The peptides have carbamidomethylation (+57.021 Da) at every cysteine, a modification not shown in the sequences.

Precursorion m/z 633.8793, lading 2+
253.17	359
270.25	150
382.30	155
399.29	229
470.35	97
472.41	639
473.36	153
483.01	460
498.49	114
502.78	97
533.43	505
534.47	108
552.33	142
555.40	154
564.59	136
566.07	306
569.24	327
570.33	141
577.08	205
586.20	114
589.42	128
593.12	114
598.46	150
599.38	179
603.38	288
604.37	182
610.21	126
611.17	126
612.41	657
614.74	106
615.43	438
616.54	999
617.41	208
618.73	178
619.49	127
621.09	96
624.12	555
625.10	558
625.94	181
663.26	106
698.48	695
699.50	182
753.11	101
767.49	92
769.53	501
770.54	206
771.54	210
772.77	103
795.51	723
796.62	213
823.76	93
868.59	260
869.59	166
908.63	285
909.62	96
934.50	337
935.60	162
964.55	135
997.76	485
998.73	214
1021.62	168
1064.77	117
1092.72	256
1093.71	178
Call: LREVAPELIAR, secure, 99%
Elemental formula: C56H99N17O16 | Calculated mass: 1265.7456 Da | Error: -1.2 ppm | Intensity explained: 46% | Bonds covered: 8 of 10 | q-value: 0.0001 | Protein's organism: Trypanosoma brucei
Marked peaks: 795.51: b7 | 698.48: y6 | 472.41: y4 | 625.10: parent-H2O 2+ | 769.53: y7 | 997.76: y9 | 253.17: b2-NH3 | 908.63: b8 | 868.59: y8 | 1092.72: b10 | 399.29: b3 | 998.73: y9 isotope | 796.62: b7 isotope | 770.54: y7 isotope | 699.50: y6 isotope | 1093.71: b10 isotope | 1021.62: b9 | 869.59: y8 isotope | 382.30: b3-NH3 | 473.36: y4 isotope | 270.25: b2 | 552.33: b5-NH3 | 498.49: b4 | 470.35: a4 | 909.62: b8 isotope | 767.49: a7

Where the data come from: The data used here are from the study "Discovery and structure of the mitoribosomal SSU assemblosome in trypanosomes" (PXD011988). Sample organism: Trypanosoma brucei brucei TREU927. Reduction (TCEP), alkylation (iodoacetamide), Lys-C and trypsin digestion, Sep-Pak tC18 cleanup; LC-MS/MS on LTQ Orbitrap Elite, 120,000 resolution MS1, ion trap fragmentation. Sample conditions: strain: TREU927; material: affinity-purified mitoribosomal small subunit assembly intermediate. The enzyme used for digestion was trypsin. Spectrometer: LTQ Orbitrap Elite. Low-resolution MS/MS; allow 0.5 m/z on fragment masses.